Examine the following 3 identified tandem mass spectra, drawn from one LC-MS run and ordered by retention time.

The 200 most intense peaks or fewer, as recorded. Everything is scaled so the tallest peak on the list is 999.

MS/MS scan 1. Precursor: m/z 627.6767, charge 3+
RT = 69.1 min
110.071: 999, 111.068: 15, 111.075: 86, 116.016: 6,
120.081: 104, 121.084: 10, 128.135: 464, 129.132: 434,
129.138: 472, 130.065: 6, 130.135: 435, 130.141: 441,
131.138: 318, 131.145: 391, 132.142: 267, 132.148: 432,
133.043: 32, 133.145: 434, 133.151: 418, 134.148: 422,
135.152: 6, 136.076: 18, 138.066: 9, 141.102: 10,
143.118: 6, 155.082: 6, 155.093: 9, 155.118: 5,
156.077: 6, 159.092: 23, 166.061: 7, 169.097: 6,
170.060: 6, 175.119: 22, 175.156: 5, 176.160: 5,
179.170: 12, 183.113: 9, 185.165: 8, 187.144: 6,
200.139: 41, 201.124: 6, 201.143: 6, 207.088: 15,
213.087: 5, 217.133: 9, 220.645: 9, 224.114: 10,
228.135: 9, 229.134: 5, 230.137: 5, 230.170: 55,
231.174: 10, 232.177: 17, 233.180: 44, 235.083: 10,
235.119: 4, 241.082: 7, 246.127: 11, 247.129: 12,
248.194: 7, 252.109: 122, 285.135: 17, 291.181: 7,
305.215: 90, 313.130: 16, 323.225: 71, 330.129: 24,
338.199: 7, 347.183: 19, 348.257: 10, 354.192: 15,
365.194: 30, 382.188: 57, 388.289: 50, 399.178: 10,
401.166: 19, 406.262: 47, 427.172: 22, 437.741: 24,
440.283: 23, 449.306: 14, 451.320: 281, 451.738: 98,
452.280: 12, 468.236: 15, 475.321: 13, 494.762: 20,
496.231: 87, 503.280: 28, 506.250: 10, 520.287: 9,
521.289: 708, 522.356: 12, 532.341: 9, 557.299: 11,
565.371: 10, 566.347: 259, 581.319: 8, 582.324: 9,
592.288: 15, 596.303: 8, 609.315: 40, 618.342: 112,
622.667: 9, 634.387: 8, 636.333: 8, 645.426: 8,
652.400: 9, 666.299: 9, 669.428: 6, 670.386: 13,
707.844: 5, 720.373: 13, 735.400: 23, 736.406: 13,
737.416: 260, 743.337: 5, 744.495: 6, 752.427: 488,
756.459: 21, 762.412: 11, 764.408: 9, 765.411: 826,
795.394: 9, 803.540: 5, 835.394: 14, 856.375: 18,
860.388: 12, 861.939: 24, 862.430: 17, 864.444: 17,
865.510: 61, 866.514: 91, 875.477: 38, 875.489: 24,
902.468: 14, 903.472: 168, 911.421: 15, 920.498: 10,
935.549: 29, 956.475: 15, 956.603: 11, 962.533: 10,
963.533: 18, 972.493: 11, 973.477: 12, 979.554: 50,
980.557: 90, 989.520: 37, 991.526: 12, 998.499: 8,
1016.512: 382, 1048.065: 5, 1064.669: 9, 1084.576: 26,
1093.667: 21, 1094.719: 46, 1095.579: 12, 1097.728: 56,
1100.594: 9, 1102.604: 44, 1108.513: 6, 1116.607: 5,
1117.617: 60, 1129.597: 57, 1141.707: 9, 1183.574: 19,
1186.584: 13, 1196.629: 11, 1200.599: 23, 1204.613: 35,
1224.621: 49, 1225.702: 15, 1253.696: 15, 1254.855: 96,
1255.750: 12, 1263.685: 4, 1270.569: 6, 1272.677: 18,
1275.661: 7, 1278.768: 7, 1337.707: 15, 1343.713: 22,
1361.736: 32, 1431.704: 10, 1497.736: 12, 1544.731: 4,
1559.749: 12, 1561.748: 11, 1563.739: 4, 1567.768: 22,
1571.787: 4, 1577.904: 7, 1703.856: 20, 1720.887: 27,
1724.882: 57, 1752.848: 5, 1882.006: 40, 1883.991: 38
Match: [TMTpro]-TDPFHNIWDK[TMTpro]
Probability correct: 99%
Formula: C75[13C]14H131N17[15N]4O23
Monoisotopic mass: 1880.0078 Da
Precursor mass error: +0.3 ppm
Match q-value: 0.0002
Matched peaks:
m/z 110.071: Imm-H
m/z 765.411: b4
m/z 521.289: b2
m/z 752.427: y3
m/z 129.138: tag reporter
m/z 128.135: tag reporter
m/z 130.141: tag reporter
m/z 130.135: tag reporter
m/z 133.145: tag reporter
m/z 129.132: tag reporter
m/z 132.148: tag reporter
m/z 134.148: tag reporter
m/z 133.151: tag reporter
m/z 131.145: tag reporter
m/z 1016.512: b6
m/z 131.138: tag reporter
m/z 451.320: y1
m/z 132.142: tag reporter
m/z 737.416: a4
m/z 566.347: y2
m/z 252.109: int. HN
m/z 618.342: b3
m/z 120.081: Imm-F
m/z 451.738: b5++
m/z 305.215: cleaved tag
m/z 496.231: int. PFHN
m/z 111.075: Imm-H 13C
m/z 865.510: y4
m/z 1129.597: b7
m/z 382.188: int. PFH
m/z 979.554: y5
m/z 406.262: b1
m/z 200.139: int. NI-CO
m/z 609.315: int. PFHNI
m/z 365.194: int. HNI
m/z 503.280: b2-H2O
m/z 735.400: y3-NH3
m/z 159.092: Imm-W
m/z 1343.713: y8-NH3
m/z 285.135: int. FH
m/z 902.468: b5
m/z 736.406: y3-NH3 13C
m/z 962.533: y5-NH3
m/z 399.178: int. FHN
m/z 121.084: Imm-F 13C
m/z 224.114: int. HN-CO
m/z 228.135: int. NI
m/z 795.394: int. PFHNIW
m/z 998.499: b6-H2O
m/z 135.152: tag reporter
m/z 201.143: int. NI-CO 13C
m/z 213.087: int. DP
m/z 1116.607: y6
m/z 1263.685: y7

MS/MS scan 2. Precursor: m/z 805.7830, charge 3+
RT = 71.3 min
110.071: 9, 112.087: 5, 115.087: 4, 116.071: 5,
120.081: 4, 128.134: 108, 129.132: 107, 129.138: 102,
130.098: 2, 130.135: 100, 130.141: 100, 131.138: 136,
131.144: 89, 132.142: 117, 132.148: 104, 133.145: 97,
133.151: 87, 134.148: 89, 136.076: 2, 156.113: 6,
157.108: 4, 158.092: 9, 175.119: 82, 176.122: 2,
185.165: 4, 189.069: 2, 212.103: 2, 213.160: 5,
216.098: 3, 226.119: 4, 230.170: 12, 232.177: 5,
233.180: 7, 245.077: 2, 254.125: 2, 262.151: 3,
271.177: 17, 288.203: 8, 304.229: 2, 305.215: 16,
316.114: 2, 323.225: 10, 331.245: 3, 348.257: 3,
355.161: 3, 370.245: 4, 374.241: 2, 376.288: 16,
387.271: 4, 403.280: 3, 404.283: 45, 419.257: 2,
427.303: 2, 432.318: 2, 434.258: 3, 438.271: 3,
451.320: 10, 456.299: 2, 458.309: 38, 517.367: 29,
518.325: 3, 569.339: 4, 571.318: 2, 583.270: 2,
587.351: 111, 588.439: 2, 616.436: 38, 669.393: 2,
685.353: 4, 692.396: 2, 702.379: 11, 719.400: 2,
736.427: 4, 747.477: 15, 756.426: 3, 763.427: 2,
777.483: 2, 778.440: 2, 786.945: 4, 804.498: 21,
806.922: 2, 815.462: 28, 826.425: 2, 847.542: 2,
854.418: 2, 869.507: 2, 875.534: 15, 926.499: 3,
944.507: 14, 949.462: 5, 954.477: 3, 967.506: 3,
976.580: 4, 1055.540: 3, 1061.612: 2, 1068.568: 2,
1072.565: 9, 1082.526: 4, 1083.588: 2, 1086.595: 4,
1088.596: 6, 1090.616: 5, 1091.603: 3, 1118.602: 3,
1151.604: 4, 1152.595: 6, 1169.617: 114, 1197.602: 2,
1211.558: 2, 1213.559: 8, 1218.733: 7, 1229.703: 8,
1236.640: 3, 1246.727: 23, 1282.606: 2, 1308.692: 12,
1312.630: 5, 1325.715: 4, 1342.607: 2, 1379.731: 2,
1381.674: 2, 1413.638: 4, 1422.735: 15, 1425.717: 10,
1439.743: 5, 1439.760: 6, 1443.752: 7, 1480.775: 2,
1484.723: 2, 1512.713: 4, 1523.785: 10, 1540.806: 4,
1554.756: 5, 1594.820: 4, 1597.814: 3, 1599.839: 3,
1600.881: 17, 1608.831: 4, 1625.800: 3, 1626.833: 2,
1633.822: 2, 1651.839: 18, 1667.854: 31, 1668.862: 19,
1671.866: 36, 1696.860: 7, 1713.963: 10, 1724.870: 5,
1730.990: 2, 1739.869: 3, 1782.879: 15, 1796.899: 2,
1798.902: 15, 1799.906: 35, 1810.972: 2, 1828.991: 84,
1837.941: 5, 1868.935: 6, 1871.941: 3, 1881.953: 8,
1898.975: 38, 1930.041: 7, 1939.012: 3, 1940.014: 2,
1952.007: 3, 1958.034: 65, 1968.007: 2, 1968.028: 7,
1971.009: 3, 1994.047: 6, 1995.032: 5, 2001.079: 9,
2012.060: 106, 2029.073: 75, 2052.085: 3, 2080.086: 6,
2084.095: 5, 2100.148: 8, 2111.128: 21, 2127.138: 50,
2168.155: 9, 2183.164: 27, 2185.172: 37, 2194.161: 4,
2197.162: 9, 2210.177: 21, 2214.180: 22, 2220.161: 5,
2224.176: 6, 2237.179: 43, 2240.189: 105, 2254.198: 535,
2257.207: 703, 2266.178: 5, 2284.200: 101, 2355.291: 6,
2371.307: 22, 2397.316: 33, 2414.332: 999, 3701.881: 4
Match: [TMTpro]-VLVMGATNRPQELDEAVLR
Probability correct: 99%
Formula: C98[13C]7H180N28[15N]2O32S
Monoisotopic mass: 2414.3276 Da
Precursor mass error: -0.2 ppm
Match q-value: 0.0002
Matched peaks:
m/z 131.138: tag reporter
m/z 132.142: tag reporter
m/z 1169.617: y10
m/z 587.351: y5
m/z 128.134: tag reporter
m/z 129.132: tag reporter
m/z 2012.060: y18
m/z 132.148: tag reporter
m/z 129.138: tag reporter
m/z 130.141: tag reporter
m/z 130.135: tag reporter
m/z 133.145: tag reporter
m/z 131.144: tag reporter
m/z 134.148: tag reporter
m/z 133.151: tag reporter
m/z 1828.991: b14
m/z 175.119: y1
m/z 2029.073: b16
m/z 1958.034: b15
m/z 404.283: b1
m/z 1898.975: y17
m/z 458.309: y4
m/z 616.436: b3
m/z 1799.906: y16
m/z 517.367: b2
m/z 815.462: y7
m/z 1246.727: b9
m/z 2111.128: b17-NH3
m/z 1651.839: y15-NH3
m/z 1600.881: b12
m/z 271.177: y2-NH3
m/z 376.288: a1
m/z 305.215: cleaved tag
m/z 747.477: b4
m/z 1782.879: y16-NH3
m/z 1422.735: y12-NH3
m/z 875.534: b6
m/z 944.507: y8
m/z 1308.692: y11-NH3
m/z 702.379: y6
m/z 1523.785: y13-NH3
m/z 1713.963: b13
m/z 1072.565: y9
m/z 158.092: y1-NH3
m/z 2001.079: a16
m/z 1881.953: y17-NH3
m/z 288.203: y2
m/z 1229.703: b9-NH3
m/z 1930.041: a15
m/z 1218.733: a9
m/z 1152.595: y10-NH3
m/z 1994.047: y18-H2O
m/z 1439.760: y12
m/z 112.087: Imm-R-NH3
m/z 1090.616: b8
m/z 1325.715: y11
m/z 976.580: b7
m/z 370.245: y3-NH3
m/z 736.427: b11++
m/z 157.108: y1-H2O
m/z 1594.820: y14-NH3
m/z 569.339: y5-H2O
m/z 387.271: y3
m/z 1540.806: y13
m/z 1151.604: y10-H2O
m/z 685.353: y6-NH3
m/z 355.161: int. PQE
m/z 926.499: y8-H2O
m/z 1055.540: y9-NH3
m/z 1810.972: b14-H2O
m/z 176.122: y1 13C
m/z 588.439: a3
m/z 847.542: a6
m/z 583.270: int. PQELD
m/z 316.114: int. DEA
m/z 826.425: y15-NH3++

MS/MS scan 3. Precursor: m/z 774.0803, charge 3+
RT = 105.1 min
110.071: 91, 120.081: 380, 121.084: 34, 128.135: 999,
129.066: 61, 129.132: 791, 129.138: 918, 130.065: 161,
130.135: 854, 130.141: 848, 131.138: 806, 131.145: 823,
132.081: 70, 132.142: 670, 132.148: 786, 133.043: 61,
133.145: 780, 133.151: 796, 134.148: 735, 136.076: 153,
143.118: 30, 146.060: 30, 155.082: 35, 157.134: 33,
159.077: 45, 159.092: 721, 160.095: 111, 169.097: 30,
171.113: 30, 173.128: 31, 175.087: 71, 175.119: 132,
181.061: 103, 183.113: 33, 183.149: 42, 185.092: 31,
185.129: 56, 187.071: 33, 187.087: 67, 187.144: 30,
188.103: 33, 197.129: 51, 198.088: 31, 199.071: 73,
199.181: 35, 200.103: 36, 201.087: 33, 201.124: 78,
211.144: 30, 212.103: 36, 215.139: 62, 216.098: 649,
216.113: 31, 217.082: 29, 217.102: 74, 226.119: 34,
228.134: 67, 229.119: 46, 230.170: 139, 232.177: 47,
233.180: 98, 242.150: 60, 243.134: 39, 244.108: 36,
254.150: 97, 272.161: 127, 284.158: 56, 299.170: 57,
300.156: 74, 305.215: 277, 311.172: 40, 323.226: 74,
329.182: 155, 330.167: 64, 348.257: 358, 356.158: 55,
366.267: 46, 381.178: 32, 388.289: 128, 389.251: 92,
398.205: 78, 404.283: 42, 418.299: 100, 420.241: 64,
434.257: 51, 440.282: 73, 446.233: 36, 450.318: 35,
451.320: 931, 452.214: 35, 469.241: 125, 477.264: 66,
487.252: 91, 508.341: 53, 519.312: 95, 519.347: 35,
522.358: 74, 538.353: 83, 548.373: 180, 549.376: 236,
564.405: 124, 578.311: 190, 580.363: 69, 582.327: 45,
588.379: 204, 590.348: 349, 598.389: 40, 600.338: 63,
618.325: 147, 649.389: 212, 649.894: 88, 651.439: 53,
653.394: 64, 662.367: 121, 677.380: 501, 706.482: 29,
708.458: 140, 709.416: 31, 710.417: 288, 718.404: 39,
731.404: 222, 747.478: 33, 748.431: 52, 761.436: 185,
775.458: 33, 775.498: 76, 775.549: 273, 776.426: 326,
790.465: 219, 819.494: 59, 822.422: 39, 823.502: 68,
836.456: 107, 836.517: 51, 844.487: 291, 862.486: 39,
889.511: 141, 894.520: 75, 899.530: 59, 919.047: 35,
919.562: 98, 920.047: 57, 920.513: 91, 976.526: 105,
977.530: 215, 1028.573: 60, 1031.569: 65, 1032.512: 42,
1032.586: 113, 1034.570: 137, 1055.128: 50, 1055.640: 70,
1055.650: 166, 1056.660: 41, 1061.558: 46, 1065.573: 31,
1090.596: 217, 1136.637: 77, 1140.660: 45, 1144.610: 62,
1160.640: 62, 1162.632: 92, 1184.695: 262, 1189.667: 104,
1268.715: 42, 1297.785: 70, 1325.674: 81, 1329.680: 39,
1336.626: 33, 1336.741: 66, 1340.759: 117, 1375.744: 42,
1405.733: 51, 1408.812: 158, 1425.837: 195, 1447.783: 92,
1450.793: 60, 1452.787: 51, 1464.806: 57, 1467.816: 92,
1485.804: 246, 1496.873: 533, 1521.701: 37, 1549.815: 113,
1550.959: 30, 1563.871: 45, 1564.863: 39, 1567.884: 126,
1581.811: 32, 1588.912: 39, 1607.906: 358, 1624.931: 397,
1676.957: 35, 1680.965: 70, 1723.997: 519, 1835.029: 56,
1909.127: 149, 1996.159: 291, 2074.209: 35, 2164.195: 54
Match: [TMTpro]-GDTVIEGWQWLINDTLR
Probability correct: 98%
Formula: C99[13C]7H163N25[15N]2O31
Monoisotopic mass: 2319.2184 Da
Precursor mass error: +0.3 ppm
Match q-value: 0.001
Matched peaks:
m/z 128.135: tag reporter
m/z 129.138: tag reporter
m/z 130.135: tag reporter
m/z 130.141: tag reporter
m/z 131.145: tag reporter
m/z 131.138: tag reporter
m/z 133.151: tag reporter
m/z 129.132: tag reporter
m/z 132.148: tag reporter
m/z 133.145: tag reporter
m/z 134.148: tag reporter
m/z 159.092: Imm-W
m/z 132.142: tag reporter
m/z 677.380: b4
m/z 844.487: y7
m/z 305.215: cleaved tag
m/z 731.404: y6
m/z 790.465: b5
m/z 649.389: a4
m/z 578.311: b3
m/z 618.325: y5
m/z 175.119: y1
m/z 160.095: Imm-W 13C
m/z 976.526: b7
m/z 389.251: y3
m/z 487.252: y4-NH3
m/z 477.264: b2
m/z 822.422: y13++

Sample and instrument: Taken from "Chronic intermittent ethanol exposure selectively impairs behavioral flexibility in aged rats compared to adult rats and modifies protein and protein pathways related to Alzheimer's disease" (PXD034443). The sample was taken from Rattus norvegicus. Sample conditions: material: hippocampus; time: aged (70 weeks old at start); tmt mix: ethanol gavage and water gavage rats; fraction: 7. Peptides were produced with trypsin as the protease. The data come from Q Exactive HF.